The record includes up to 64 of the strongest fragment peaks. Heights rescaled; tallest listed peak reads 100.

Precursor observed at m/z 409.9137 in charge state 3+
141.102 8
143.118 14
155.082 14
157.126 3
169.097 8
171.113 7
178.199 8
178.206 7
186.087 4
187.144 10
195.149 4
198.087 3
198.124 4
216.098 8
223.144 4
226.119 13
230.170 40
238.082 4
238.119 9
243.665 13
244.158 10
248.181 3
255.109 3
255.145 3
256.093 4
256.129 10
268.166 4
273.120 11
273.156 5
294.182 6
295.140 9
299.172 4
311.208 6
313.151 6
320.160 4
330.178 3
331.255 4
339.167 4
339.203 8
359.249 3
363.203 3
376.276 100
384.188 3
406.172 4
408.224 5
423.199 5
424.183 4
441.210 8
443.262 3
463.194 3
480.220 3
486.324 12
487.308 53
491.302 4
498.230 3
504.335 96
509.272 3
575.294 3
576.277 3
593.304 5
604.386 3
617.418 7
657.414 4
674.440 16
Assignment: IGPASQGLQK[+229.1629] (prob. 0.99)
PTMs: a TMT 6/10/11-plex tag on K10
Calculated monoisotopic mass: 1226.7186 Da
Precursor error: +0.6 ppm
Backbone bonds with an ion: 7 of 9
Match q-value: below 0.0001
Protein: Carbonic anhydrase 2 (Ca2, P00920)
Location: 149-158
Order taken from the database: I1-G2, S5-Q6
Ions assigned:
m/z 376.276: y1
m/z 504.335: y2
m/z 617.418: y3
m/z 674.440: y4
m/z 171.113: b2
m/z 268.166: b3
m/z 339.203: b4
m/z 359.249: y1-NH3
m/z 486.324: y2-H2O
m/z 487.308: y2-NH3
m/z 244.158: y2-NH3^2
m/z 657.414: y4-NH3
m/z 408.224: b5-H2O
m/z 593.304: b7-H2O
m/z 143.118: a2
m/z 311.208: a4
m/z 141.102: int PA-CO
m/z 155.082: int GP
m/z 169.097: int PA
m/z 186.087: int QG
m/z 198.087: int SQ-H2O
m/z 216.098: int SQ
m/z 226.119: int GPA
m/z 238.119: int PAS-H2O
m/z 255.109: int SQG-H2O
m/z 256.129: int PAS
m/z 273.120: int SQG
m/z 299.172: int QGL
m/z 313.151: int GPAS
m/z 384.188: int PASQ
m/z 441.210: int PASQG
m/z 230.170: whole tag

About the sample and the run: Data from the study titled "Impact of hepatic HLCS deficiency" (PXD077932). Source organism: Mus musculus. Recorded for this sample: run type: fraction series; material: liver; genotype: Hlcs floxed; time: 24 h fasted; tmt mix: eGFP-injected control and iCre-injected Hlcs liver knockout; fraction: 16. Proteins were subjected to digestion with trypsin. How were the spectra acquired? On Orbitrap Fusion Lumos, using HCD.